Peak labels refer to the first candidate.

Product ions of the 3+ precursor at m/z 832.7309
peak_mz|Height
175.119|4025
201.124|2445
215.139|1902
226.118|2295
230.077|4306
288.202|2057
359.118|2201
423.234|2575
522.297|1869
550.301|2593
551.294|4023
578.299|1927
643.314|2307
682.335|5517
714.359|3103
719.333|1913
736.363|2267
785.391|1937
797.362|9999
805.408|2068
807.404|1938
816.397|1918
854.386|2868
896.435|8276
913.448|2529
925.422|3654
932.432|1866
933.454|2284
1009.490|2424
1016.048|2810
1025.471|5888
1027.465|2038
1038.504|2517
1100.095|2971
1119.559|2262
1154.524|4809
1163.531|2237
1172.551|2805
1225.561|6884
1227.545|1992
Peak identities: {"175.12": "y1 +R", "423.23": "y3 +FT", "551.29": "y4 +Q", "682.34": "y5 +M", "797.36": "y6 +D", "896.44": "y7 +V", "1025.47": "y8 +E", "1154.52": "y9 +E", "1225.56": "y10 +A", "736.36": "b8", "807.40": "b9 +A", "1009.49": "b11 +TT", "1172.55": "b12 +Y", "719.33": "b8-NH3", "226.12": "int PQ", "550.30": "int PAGPQV"}
Peptide matches: {"GEPAGPQVATTYVAEEVDMQFTR": "almost certain"}
PTMs: none
Formula: C108H166N28O38S
Monoisotopic mass: 2495.1639 Da
Mass error: +2.8 ppm
Share of listed intensity explained: 54%
Backbone bonds with an ion: 13 of 22
Neutral mass: 2495.171 Da

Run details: Proteins were digested with trypsin. Fragmented by HCD.